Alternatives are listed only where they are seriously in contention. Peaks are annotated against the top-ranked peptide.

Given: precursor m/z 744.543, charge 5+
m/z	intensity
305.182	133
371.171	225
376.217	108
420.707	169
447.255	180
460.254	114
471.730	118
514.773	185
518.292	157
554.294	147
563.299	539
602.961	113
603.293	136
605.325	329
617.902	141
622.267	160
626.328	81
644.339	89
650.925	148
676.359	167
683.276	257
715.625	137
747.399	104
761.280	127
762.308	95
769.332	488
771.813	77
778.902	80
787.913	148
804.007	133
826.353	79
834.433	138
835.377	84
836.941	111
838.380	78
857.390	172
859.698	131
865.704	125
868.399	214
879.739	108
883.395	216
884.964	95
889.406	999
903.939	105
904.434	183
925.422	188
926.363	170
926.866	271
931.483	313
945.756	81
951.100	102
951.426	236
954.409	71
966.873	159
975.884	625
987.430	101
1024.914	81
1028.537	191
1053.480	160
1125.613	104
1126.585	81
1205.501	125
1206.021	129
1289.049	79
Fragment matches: 305.182: y3 | 376.217: y4 | 447.255: y5 | 460.254: int(PPPPA) | 514.773: y12++ | 518.292: y6 | 554.294: y13-H2O++ | 563.299: y13++ | 605.325: y7 | 622.267: b5 | 676.359: y8 | 747.399: y9 | 769.332: b6 | 778.902: y18-H2O++ | 787.913: y18++ | 834.433: y10 | 868.399: b7 | 884.964: y20++ | 925.422: b8 | 931.483: y11 | 966.873: b17-H2O++ | 975.884: b17++ | 1028.537: y12 | 1053.480: b9 | 1205.501: b22++ | 1289.049: b24-NH3++
What it could be:
* FAKC(cam)DFVGQPGFNDDDVPPPPAPSPPPSAASAAASAK with a calcium ion in place of two protons (+37.947 Da); the site is not settled 0.90
Measured neutral mass: 3717.679 Da

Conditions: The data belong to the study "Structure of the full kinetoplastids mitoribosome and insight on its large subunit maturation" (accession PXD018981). Organisms in this study: Leishmania tarentolae and Trypanosoma cruzi cruzi. The digesting enzyme was trypsin. Spectra were acquired on Q Exactive.